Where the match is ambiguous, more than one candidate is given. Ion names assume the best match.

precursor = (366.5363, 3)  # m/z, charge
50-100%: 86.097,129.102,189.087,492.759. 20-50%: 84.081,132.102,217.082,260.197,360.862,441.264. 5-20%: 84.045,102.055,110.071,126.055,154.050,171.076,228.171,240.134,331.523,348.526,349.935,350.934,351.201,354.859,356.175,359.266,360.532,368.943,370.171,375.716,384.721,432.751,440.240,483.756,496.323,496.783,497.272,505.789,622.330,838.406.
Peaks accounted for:
132.102,y1+
260.197,y2+
359.266,y3+
496.323,y4+
441.264,y7++
505.789,y8++
217.082,b2+
370.171,b6++
838.406,b7+
483.756,b8++
432.751,y7-NH3++
496.783,y8-H2O++
497.272,y8-NH3++
189.087,a2+
360.532,p-H2O+++
360.862,p-NH3+++
228.171,int VK
84.045,imm. E-H2O
84.081,imm. K-NH3
86.097,imm. L/I
102.055,imm. E
110.071,imm. H
Leading candidate: SEKQEHVKL
Confidence in the match: 0.99
Mods: none
Formula: C47H80N14O16
Bonds covered: 6 of 8
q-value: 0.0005
Protein's organism: Homo sapiens
Neutral mass: 1096.587 Da
Order taken from the database: K3-E5

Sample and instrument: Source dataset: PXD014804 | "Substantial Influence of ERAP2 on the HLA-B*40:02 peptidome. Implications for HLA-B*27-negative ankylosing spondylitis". Origin (species): Homo sapiens. Conditions of this sample: strain: HMy2.C1R transfected with HLA-B*40:02; material: B lymphoblastoid cells; extract: HLA class I-bound peptides (W6/32 immunoaffinity, acid elution). The peptides were analyzed without enzymatic digestion. Acquisition details: instrument Q Exactive, fragmentation HCD.